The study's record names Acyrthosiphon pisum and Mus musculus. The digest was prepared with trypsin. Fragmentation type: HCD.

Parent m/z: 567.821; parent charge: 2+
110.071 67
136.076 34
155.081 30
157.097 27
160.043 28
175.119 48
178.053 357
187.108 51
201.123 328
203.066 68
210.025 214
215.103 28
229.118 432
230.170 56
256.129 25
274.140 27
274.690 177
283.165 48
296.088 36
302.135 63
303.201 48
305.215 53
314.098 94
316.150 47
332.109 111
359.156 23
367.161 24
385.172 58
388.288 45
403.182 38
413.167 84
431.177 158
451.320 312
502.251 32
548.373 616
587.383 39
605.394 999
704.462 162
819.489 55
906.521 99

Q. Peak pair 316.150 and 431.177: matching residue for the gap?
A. Between the peaks lies a gap of 115.027, matching aspartate (D), for which the residue mass is 115.027.

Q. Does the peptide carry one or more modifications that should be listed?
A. Yes. On the peptide: a TMTpro tag on K8.

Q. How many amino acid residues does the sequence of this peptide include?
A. It contains 8 residues.

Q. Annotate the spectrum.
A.
  155.08 internal GP
  157.10 internal VG
  187.11 internal DV-CO
  201.12 a(2)
  203.07 internal SD
  215.10 internal DV
  229.12 b(2)
  302.14 internal SDV
  305.22 tag ion
  314.10 internal ESD-H2O
  316.15 b(3)
  332.11 internal ESD
  359.16 internal SDVG
  403.18 a(4)
  413.17 b(4)-H2O
  431.18 b(4)
  451.32 y(1)
  548.37 y(2)
  587.38 y(3)-H2O
  605.39 y(3)
  704.46 y(4)
  819.49 y(5)
  906.52 y(6)

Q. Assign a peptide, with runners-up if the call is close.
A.
1. VESDVGPK[+304.2071], confident

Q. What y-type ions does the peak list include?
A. y1, y2, y3, y4, y5 and y6.

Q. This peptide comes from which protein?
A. Basement membrane-specific heparan sulfate proteoglycan core protein (Hspg2, E9PZ16, Mus musculus), residues 2118 to 2125.

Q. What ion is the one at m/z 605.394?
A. Ion y(3) is the peak at m/z 605.394: the last 3 residues (GPK), charge 1+.

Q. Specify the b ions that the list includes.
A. b2, b3 and b4.